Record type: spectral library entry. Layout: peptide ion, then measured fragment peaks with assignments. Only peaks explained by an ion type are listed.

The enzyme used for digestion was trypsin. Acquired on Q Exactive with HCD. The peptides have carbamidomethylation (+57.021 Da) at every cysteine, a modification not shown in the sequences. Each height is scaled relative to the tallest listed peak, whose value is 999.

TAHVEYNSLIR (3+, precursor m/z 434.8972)
• 102.056 | 139 imm. E
• 110.072 | 499 imm. H
• 112.087 | 47 imm. R-NH3
• 136.076 | 999 imm. Y
• 145.097 | 69 a2+
• 157.109 | 49 y1-H2O+
• 158.093 | 114 y1-NH3+
• 173.092 | 40 b2+
• 173.129 | 147 int. SL-CO
• 175.119 | 834 y1+
• 183.113 | 102 int. SL-H2O
• 201.124 | 75 int. SL
• 209.104 | 123 int. AH
• 209.140 | 91 int. HV-CO
• 211.108 | 35 int. VE-H2O
• 229.117 | 39 int. VE
• 237.135 | 128 int. HV
• 271.176 | 141 y2-NH3+
• 288.203 | 703 y2+
• 292.140 | 66 b3-H2O+
• 310.151 | 404 b3+
• 348.166 | 45 int. HVE-H2O
• 366.177 | 76 int. HVE
• 381.221 | 52 a4+
• 401.287 | 291 y3+
• 409.220 | 216 b4+
• 437.214 | 32 int. AHVE
• 488.318 | 328 y4+
• 520.251 | 47 b5-H2O+
• 538.263 | 283 b5+
• 584.351 | 41 y5-H2O+
• 585.336 | 126 y5-NH3+
• 701.322 | 93 b6+
• 748.400 | 47 y6-NH3+
• 877.450 | 40 y7-NH3+
• 976.510 | 31 y8-NH3+
Estimated probability: 0.99

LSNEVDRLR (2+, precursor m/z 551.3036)
• 84.045 | 79 imm. E-H2O
• 86.097 | 999 imm. L/I
• 87.056 | 136 imm. N
• 88.040 | 62 imm. D
• 102.055 | 43 imm. E
• 112.087 | 57 imm. R-NH3
• 158.092 | 41 y1-NH3+
• 173.129 | 131 a2+
• 175.119 | 291 y1+
• 183.113 | 29 b2-H2O+
• 201.124 | 99 b2+
• 288.203 | 75 y2+
• 297.156 | 31 b3-H2O+
• 298.140 | 45 b3-NH3+
• 315.167 | 34 b3+
• 329.703 | 61 y5++
• 331.125 | 43 int. SNE
• 427.279 | 59 y3-NH3+
• 442.732 | 28 y7-NH3++
• 444.210 | 29 b4+
• 444.303 | 94 y3+
• 451.245 | 74 y7++
• 494.761 | 171 y8++
• 542.303 | 201 parent-H2O++
• 542.794 | 96 parent-NH3++
• 641.373 | 82 y5-NH3+
• 770.421 | 44 y6-NH3+
• 814.398 | 71 b7+
• 884.464 | 72 y7-NH3+
• 901.479 | 22 y7+
• 971.492 | 107 y8-NH3+
Estimated probability: 0.99

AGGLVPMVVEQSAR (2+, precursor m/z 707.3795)
• 101.072 | 34 a2+
• 102.055 | 62 imm. E
• 112.087 | 17 imm. R-NH3
• 129.066 | 35 b2+
• 158.093 | 67 a3+
• 175.119 | 128 y1+
• 186.087 | 210 b3+
• 228.134 | 111 int. GGL
• 246.157 | 19 y2+
• 271.176 | 465 a4+
• 299.172 | 315 b4+
• 327.204 | 35 int. GGLV
• 328.169 | 103 int. VPM
• 370.245 | 108 a5+
• 398.239 | 29 b5+
• 427.240 | 24 int. VPMV
• 444.217 | 23 y4-NH3+
• 461.247 | 76 y4+
• 508.763 | 24 y9++
• 556.284 | 18 int. PMVVE
• 590.288 | 47 y5+
• 689.358 | 124 y6+
• 788.426 | 135 y7+
• 919.463 | 66 y8+
• 999.491 | 38 y9-NH3+
• 1016.519 | 999 y9+
• 1115.579 | 48 y10+
Estimated probability: 0.99

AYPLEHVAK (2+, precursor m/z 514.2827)
• 72.081 | 422 imm. V
• 84.045 | 137 imm. E-H2O
• 84.081 | 291 imm. K-NH3
• 86.097 | 999 imm. L/I
• 102.055 | 119 imm. E
• 110.071 | 311 imm. H
• 129.102 | 475 y1-H2O+
• 130.086 | 160 y1-NH3+
• 136.076 | 843 imm. Y
• 147.113 | 176 y1+
• 183.149 | 246 int. PL-CO
• 207.113 | 525 a2+
• 211.144 | 146 int. PL
• 218.150 | 41 y2+
• 235.107 | 113 b2+
• 267.110 | 80 int. EH
• 340.187 | 75 y6-NH3++
• 366.177 | 80 int. EHV
• 380.194 | 77 int. LEH
• 397.231 | 212 y7++
• 454.271 | 81 y4+
• 477.245 | 163 int. PLEH
• 479.262 | 53 int. LEHV
• 576.316 | 88 int. PLEHV
• 583.319 | 169 y5+
• 647.346 | 57 int. PLEHVA
• 696.403 | 156 y6+
• 793.457 | 131 y7+
Estimated probability: 0.99